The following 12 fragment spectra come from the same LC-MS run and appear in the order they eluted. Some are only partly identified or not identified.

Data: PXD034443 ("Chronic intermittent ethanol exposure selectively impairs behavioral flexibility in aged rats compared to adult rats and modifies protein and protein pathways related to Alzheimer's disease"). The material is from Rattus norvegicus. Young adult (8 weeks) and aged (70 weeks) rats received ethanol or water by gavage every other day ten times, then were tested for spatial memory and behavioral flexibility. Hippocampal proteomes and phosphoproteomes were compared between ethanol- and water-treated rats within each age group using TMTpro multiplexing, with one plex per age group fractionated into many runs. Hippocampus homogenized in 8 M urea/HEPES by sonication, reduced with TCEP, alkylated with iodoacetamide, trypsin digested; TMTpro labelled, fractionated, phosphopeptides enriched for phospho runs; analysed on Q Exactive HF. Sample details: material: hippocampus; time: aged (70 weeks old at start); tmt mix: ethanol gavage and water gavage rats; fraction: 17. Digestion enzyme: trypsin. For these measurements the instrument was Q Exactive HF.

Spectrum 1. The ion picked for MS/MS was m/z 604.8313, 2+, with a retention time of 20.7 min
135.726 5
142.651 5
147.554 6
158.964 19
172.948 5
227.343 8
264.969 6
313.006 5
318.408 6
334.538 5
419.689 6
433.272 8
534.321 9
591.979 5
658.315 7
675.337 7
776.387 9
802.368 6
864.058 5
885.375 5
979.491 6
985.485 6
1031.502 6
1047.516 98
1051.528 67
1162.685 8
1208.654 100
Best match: [+304.2071]-QTPSGTASR, 0.55
Explained peaks:
- 433.272: b1
- 534.321: b2
- 658.315: y7-NH3
- 675.337: y7
- 776.387: y8
- 1208.654: p

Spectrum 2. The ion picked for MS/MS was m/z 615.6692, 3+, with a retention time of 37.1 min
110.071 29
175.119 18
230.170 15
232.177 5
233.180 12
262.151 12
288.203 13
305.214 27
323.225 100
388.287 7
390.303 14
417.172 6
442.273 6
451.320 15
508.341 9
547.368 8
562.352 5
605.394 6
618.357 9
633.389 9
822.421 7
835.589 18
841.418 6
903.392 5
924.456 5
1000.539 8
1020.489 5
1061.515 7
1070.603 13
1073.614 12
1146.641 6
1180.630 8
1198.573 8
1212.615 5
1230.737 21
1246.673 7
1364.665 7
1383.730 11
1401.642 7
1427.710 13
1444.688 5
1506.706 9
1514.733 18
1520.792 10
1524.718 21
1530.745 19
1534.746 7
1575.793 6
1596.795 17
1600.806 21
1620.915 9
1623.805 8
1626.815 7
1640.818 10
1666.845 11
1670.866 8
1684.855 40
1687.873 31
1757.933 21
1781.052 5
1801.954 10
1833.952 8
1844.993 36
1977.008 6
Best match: unassigned

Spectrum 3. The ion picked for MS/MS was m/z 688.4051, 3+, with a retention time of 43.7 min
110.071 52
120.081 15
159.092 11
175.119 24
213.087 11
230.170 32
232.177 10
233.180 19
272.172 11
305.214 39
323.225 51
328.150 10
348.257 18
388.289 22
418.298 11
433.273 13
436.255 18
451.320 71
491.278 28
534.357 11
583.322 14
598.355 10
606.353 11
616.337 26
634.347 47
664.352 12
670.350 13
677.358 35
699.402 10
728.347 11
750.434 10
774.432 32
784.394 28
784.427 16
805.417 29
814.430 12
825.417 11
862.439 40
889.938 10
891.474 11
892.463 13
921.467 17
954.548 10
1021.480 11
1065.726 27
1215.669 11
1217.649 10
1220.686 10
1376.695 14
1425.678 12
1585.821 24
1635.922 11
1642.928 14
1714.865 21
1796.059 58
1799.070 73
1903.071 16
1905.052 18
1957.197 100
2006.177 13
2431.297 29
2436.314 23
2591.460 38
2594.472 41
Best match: [+304.2071]-EDYLHLRRQPK[+304.2071], 0.30
Explained peaks:
- 110.071: imm(H)
- 305.214: intact tag
- 451.320: y1
- 616.337: b7^2+
- 825.417: b4

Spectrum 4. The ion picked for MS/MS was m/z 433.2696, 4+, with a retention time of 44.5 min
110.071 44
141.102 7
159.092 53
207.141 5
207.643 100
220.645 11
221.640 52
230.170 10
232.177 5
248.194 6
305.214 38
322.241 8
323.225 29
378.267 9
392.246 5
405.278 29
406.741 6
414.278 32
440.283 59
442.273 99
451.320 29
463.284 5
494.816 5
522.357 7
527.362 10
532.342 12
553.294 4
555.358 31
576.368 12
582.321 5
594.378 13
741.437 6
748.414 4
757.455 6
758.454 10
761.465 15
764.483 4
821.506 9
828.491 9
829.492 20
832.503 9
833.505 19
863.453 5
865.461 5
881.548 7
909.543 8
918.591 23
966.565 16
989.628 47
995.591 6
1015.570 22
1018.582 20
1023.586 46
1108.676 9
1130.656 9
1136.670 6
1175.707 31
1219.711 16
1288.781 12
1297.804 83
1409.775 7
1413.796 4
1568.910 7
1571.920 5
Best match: unassigned

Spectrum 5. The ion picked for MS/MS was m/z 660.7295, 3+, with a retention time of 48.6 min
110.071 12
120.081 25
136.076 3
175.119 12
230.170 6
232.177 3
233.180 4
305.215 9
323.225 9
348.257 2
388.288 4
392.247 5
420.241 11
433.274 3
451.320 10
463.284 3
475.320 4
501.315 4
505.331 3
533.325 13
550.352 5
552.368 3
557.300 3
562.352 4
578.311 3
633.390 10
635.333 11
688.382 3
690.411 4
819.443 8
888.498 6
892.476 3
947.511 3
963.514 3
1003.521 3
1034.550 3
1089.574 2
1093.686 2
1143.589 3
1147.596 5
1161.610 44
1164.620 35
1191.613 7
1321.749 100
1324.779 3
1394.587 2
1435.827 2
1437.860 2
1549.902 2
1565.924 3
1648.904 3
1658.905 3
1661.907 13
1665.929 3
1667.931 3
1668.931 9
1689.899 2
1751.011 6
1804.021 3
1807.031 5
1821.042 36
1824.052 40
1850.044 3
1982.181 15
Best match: no confident match

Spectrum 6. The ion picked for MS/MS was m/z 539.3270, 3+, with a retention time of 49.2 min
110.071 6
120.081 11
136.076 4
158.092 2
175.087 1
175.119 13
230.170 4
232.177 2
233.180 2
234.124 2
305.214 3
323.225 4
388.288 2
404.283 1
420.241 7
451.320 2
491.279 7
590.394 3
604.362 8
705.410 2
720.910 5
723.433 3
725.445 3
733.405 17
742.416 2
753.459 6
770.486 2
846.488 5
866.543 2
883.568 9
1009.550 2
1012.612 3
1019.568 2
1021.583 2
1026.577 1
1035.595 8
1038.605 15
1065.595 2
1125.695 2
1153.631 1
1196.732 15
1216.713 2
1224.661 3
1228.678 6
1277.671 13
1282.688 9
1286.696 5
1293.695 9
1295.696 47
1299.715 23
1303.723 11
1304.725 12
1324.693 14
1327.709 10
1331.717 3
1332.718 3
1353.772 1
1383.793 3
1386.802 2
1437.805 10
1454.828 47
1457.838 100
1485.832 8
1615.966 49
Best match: [+304.2071]-DALEIYK[+304.2071]R, 0.98
Explained peaks:
- 136.076: imm(Y)
- 158.092: y1-NH3
- 175.119: y1
- 305.214: intact tag
- 420.241: b1
- 491.279: b2
- 590.394: y2-NH3
- 604.362: b3
- 705.410: a4
- 733.405: b4
- 753.459: y3-NH3
- 770.486: y3
- 846.488: b5
- 866.543: y4-NH3
- 883.568: y4
- 1009.550: b6
- 1012.612: y5
- 1125.695: y6
- 1196.732: y7
- 1615.966: p

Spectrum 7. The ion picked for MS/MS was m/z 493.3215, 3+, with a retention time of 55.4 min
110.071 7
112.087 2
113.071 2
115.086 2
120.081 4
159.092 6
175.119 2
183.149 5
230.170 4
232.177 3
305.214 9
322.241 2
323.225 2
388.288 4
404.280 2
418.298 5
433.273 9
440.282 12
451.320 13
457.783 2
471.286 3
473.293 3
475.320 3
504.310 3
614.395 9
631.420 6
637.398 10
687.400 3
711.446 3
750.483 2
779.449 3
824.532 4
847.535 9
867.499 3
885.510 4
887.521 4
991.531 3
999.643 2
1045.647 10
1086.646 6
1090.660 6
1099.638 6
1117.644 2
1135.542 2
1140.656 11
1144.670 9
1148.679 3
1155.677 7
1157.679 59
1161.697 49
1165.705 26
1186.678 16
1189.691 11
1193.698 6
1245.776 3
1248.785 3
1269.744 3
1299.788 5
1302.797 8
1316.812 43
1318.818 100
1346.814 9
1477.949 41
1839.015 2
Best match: [+304.2071]-LGRPLWK[+304.2071], 0.90
Explained peaks:
- 112.087: imm(R-NH3)
- 159.092: imm(W)
- 305.214: intact tag
- 418.298: b1
- 451.320: y1
- 475.320: b2
- 614.395: b3-NH3
- 631.420: b3
- 637.398: y2
- 711.446: b4-NH3
- 750.483: y3
- 824.532: b5-NH3
- 847.535: y4
- 1477.949: p

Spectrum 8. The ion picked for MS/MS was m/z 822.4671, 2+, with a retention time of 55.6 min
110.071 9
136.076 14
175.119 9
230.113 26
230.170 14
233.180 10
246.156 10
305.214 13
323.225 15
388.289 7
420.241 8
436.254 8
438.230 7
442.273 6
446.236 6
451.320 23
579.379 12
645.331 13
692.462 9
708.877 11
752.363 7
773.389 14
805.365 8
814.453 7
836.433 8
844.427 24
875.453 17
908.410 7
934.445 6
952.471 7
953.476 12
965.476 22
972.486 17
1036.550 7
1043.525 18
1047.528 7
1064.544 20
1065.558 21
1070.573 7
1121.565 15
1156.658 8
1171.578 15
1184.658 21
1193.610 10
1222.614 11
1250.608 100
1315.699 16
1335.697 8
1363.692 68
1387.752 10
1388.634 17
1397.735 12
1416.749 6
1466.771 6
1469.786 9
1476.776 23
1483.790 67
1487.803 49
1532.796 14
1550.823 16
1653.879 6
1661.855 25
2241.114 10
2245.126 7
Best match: [+304.2071]-DSNSLMIQK[+304.2071], 0.60
Explained peaks:
- 305.214: intact tag
- 420.241: b1
- 451.320: y1
- 579.379: y2
- 692.462: y3
- 952.471: b6
- 1065.558: b7
- 1193.610: b8
Further peaks fit a co-eluting peptide: [+304.2071]-HHQEEVGELLGQIQGC[+57.0215]GAAQAQAQAEAR/4 at m/z 823.41, with y1 175.119, y2 246.156, y4 446.236, y6 645.331, y7 773.389, b4 836.433, y8 844.427, b5 965.476, y9 972.486, y10 1043.525, b6 1064.544, b7 1121.565, y12 1171.578, b8 1250.608, b9 1363.692, y14 1388.634, b10 1476.776, b12 1661.855

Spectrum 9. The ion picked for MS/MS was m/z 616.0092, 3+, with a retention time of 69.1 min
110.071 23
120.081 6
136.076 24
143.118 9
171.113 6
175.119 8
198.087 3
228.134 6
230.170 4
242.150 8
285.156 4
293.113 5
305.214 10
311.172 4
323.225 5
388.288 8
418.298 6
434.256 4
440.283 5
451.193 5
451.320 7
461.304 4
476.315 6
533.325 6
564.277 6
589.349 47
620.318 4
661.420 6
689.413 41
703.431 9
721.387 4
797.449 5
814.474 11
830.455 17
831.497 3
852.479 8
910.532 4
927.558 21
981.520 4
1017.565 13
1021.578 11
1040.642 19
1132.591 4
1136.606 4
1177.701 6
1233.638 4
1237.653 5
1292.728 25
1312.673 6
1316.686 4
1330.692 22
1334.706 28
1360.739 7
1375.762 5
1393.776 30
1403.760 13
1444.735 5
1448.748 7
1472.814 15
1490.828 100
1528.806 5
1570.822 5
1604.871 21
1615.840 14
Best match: not identified

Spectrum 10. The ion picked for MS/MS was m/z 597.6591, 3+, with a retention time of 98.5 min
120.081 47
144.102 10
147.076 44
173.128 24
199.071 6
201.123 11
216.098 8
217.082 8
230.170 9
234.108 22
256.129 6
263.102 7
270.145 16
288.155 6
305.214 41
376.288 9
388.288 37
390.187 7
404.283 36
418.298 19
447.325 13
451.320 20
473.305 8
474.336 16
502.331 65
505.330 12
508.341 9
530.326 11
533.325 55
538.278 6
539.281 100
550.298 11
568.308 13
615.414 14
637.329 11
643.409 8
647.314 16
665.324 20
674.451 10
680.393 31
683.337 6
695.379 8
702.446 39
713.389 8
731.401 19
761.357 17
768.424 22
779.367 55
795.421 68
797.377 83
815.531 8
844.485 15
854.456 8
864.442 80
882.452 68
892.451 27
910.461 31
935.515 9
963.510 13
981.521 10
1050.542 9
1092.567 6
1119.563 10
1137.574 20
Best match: not identified

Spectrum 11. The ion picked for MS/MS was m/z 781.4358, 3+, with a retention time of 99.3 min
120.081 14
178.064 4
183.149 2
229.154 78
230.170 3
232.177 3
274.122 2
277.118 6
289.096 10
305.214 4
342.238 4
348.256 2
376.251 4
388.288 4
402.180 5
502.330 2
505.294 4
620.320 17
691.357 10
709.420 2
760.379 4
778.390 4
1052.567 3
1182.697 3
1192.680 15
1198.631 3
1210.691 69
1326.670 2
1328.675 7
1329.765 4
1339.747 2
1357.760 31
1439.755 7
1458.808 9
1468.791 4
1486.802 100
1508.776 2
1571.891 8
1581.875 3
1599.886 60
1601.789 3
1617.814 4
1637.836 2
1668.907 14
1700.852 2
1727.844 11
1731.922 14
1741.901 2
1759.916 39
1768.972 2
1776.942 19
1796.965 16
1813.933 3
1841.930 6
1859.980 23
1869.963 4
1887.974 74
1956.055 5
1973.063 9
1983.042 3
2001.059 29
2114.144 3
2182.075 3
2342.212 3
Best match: no peptide assigned

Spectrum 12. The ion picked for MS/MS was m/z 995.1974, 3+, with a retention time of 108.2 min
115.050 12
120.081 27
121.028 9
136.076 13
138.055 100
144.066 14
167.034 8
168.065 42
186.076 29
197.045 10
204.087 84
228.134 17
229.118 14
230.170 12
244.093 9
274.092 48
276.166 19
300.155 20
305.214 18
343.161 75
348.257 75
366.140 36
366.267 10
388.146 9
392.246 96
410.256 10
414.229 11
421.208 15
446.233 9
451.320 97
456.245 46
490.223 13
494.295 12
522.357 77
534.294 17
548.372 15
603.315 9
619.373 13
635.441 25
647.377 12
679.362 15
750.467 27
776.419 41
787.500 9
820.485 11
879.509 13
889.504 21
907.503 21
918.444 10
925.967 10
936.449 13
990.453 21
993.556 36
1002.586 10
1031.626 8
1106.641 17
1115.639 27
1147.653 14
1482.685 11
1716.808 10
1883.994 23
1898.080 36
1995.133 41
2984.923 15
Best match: unknown